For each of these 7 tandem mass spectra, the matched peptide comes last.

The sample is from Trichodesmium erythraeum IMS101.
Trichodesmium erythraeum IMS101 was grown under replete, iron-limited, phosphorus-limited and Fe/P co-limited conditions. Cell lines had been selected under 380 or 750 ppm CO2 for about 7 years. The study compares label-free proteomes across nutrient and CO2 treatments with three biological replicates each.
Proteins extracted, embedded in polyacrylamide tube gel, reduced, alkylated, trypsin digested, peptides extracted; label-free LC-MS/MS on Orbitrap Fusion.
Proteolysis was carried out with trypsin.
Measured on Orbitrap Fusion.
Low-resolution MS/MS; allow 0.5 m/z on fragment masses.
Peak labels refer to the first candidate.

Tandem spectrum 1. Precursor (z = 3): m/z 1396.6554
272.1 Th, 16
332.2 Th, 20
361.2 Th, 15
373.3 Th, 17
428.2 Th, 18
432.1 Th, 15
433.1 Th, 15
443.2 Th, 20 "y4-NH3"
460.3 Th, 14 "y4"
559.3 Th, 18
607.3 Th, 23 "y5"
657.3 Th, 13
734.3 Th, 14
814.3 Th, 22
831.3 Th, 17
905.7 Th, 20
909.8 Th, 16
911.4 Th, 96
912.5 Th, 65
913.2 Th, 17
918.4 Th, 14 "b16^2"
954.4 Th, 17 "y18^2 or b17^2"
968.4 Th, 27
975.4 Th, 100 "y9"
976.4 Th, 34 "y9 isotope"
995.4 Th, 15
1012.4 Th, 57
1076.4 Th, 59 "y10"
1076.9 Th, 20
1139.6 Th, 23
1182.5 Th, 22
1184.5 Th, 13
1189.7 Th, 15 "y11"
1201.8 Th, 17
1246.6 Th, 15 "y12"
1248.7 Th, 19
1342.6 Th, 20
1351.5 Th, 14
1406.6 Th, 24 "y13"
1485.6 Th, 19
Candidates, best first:
1. DM[+15.9949]GIEDPDKVYNAEELASGETVLFAAC[+57.0215]GITPGTLM[+15.9949]EGVR	0.90
Theoretical neutral mass: 4186.9385 Da; Precursor error: +1.4 ppm; Intensity explained: 33%; Source protein: D-fructose 1,6-bisphosphatase class 2/sedoheptulose 1,7-bisphosphatase (Tery_0948, Q117I5)

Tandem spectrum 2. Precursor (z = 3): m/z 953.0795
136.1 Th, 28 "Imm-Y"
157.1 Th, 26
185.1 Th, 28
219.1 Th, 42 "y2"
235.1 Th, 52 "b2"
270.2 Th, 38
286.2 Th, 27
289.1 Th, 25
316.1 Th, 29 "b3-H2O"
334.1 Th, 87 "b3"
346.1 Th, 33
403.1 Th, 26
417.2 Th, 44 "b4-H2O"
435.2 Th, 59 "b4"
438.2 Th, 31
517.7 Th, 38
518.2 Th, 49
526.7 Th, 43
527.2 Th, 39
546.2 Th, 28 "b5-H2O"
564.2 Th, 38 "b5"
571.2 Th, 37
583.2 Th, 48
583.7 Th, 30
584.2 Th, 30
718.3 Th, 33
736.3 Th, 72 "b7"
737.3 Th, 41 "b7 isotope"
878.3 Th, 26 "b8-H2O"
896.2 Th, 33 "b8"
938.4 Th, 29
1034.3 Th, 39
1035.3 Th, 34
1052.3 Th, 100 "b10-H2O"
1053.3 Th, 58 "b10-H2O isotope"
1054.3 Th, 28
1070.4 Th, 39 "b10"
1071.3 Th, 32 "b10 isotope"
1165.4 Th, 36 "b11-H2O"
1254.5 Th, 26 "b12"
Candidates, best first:
1. M[+15.9949]SVTEGDC[+57.0215]SSLASEC[+57.0215]AGYFDTVIAAIS	0.90
Theoretical neutral mass: 2856.2140 Da; Precursor error: +0.9 ppm; Intensity explained: 55%; Source protein: Phycobilisome protein (Tery_0998, Q117E8)

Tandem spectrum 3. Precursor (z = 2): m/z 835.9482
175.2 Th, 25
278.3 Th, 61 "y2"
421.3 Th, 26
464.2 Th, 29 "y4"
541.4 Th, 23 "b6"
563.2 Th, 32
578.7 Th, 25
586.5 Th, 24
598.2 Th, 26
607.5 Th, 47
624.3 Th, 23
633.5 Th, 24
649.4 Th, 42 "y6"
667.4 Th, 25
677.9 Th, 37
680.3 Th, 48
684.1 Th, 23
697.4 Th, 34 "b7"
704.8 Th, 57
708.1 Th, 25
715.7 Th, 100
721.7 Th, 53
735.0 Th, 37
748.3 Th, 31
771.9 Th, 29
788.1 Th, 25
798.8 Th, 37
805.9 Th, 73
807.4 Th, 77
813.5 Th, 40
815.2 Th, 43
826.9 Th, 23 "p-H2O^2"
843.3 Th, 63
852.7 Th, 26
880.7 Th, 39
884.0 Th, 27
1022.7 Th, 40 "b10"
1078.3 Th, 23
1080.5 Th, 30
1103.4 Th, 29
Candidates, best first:
1. VVDGLGRPIDGKGEMK	0.90
Theoretical neutral mass: 1669.8821 Da; Precursor error: -0.2 ppm; Intensity explained: 17%; Source protein: ATP synthase subunit alpha (atpA, Q112Z6)

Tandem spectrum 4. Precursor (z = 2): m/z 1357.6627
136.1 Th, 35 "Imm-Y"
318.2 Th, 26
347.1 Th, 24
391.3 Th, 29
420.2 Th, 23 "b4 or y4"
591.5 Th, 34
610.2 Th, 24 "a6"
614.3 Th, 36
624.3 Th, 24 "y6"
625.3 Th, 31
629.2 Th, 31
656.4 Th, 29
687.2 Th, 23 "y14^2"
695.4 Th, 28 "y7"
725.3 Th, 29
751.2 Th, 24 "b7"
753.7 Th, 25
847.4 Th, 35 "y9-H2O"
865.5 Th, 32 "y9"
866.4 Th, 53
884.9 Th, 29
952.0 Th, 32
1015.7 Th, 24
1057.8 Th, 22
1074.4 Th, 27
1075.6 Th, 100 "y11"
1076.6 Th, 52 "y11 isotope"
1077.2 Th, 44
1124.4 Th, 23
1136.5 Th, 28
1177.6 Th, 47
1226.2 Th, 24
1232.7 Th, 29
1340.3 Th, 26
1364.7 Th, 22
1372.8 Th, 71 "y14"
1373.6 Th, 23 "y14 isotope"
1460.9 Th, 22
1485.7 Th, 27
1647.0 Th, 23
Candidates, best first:
1. GYAQAM[+15.9949]IC[+57.0215]GGTESPVTPLGLAGFSSVK	0.90
Theoretical neutral mass: 2713.3091 Da; Precursor error: +0.6 ppm; Intensity explained: 38%; Source protein: 3-oxoacyl-[acyl-carrier-protein] synthase 2 (Tery_0451, Q119B4)

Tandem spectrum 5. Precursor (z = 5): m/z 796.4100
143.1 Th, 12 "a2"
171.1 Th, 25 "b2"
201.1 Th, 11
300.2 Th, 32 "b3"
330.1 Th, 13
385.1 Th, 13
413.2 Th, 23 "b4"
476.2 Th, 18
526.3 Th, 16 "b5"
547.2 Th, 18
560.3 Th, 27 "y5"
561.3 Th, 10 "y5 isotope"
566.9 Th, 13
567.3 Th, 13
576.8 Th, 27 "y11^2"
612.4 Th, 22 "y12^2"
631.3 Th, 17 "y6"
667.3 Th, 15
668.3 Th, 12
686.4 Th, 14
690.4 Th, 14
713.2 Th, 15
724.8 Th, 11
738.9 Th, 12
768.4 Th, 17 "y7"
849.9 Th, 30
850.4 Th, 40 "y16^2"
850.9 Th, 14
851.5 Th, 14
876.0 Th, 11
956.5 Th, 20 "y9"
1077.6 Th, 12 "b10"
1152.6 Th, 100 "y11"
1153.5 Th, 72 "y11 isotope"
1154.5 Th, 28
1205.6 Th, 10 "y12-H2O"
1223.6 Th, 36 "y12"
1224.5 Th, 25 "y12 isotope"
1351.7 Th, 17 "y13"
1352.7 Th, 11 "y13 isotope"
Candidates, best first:
1. VAEIIIQRPGDSPIQQC[+57.0215]VSTSPSYQAPVSTHAGINTR	0.90
Theoretical neutral mass: 3977.0065 Da; Precursor error: +1.8 ppm; Intensity explained: 66%; Source protein: Carboxysome assembly protein CcmM (Tery_3849, Q10XY3)

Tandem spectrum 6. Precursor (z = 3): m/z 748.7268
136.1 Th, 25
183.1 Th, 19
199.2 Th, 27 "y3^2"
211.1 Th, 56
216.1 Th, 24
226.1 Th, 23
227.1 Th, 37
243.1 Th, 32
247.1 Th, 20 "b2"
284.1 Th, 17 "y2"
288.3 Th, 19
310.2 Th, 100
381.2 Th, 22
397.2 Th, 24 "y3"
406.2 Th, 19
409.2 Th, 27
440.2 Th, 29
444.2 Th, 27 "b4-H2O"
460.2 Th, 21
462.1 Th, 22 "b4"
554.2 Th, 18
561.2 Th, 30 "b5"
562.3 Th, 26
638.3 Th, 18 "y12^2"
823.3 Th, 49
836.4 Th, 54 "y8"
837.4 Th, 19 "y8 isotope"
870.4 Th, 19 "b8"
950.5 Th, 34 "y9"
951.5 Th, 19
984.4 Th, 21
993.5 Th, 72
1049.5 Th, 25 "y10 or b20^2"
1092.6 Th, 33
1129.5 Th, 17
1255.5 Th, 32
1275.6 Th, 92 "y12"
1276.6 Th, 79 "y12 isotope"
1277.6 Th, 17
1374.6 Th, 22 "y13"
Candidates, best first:
1. MDSQVPLVVPEVNPEAAALHK	0.99
Theoretical neutral mass: 2243.1620 Da; Precursor error: -1.5 ppm; Intensity explained: 41%; Source protein: Aspartate-semialdehyde dehydrogenase (asd, Q118P3)

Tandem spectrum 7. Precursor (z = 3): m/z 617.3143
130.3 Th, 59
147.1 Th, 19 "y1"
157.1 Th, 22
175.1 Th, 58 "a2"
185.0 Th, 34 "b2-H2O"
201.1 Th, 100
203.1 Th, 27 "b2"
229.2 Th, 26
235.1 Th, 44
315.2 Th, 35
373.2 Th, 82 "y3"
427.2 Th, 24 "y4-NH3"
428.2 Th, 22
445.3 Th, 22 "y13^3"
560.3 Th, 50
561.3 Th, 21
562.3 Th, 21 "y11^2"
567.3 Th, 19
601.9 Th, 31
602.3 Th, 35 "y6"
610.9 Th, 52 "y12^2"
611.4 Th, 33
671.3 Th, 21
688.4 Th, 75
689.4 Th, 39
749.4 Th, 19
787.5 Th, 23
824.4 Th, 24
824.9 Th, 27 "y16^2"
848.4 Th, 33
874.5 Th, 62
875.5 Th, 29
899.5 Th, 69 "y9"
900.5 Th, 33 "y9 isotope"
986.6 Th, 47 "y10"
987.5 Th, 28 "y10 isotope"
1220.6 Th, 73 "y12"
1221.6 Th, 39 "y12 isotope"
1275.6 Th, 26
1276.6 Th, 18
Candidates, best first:
1. TTAENLPHSPSLSAAPEK	0.98
Theoretical neutral mass: 1848.9218 Da; Precursor error: -0.4 ppm; Intensity explained: 45%; Source protein: Translation initiation factor IF-2 (infB, Q10XM3)